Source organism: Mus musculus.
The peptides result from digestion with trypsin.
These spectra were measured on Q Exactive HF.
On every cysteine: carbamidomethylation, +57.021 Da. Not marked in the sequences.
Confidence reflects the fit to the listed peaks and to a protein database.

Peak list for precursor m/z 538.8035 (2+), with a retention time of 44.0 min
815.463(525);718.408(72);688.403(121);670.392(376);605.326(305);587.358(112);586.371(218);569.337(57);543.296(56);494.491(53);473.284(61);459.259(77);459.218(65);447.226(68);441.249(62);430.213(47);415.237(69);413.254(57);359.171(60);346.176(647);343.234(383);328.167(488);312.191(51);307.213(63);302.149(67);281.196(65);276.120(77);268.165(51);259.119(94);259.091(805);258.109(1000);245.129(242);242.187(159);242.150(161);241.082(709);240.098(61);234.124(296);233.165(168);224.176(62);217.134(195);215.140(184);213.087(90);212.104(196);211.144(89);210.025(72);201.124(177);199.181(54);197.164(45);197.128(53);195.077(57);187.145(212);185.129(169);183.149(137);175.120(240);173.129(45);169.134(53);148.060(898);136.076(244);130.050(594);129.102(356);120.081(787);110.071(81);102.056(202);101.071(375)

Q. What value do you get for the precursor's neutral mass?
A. Computed: 1075.592 Da. Method: (m/z − 1.00728) × 2.

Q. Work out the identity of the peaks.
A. 101.071 immonium Q, 102.056 immonium E, 120.081 immonium F, 130.050 y(1)-H2O, 148.060 y(1), 224.176 b(2)-H2O, 242.187 b(2), 258.109 y(2)-H2O, 259.091 y(2)-NH3, 276.120 y(2), 312.191 internal LTP, 328.167 internal TPF-H2O, 343.234 b(3), 346.176 internal TPF, 447.226 internal TPFT, 459.259 internal LTPF, 587.358 b(5), 670.392 b(6)-H2O, 688.403 b(6)

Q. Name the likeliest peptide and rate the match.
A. KLTPFTIQE 99%

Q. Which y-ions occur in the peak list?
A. y1 and y2.

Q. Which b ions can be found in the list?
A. b2, b3, b5 and b6.

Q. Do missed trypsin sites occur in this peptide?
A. 1, after K1.